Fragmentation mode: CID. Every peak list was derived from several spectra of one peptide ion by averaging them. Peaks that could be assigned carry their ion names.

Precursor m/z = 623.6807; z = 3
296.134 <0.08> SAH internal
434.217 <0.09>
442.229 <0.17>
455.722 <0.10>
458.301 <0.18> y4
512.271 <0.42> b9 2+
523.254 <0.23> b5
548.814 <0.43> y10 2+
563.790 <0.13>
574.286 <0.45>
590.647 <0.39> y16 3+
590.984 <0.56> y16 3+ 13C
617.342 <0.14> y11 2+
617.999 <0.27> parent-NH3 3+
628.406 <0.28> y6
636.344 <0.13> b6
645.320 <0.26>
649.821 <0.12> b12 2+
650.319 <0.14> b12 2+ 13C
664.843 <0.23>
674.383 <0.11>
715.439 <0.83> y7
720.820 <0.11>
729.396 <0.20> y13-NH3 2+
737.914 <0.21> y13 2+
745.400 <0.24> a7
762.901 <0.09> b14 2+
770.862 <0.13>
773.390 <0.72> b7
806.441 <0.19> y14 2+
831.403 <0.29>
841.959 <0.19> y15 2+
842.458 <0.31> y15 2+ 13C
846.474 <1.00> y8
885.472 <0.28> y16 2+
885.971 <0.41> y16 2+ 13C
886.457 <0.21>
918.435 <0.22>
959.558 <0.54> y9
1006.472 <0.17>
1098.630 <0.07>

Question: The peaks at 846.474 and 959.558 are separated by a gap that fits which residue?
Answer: Gap of 113.084 observed, consistent with residue mass 113.084 for leucine or isoleucine (L/I).

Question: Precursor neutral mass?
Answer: 1868.020 Da, calculated as (m/z − 1.00728) × 3.

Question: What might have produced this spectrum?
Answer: VSAHQIHHLMSGLLVAR
Confidence: 99%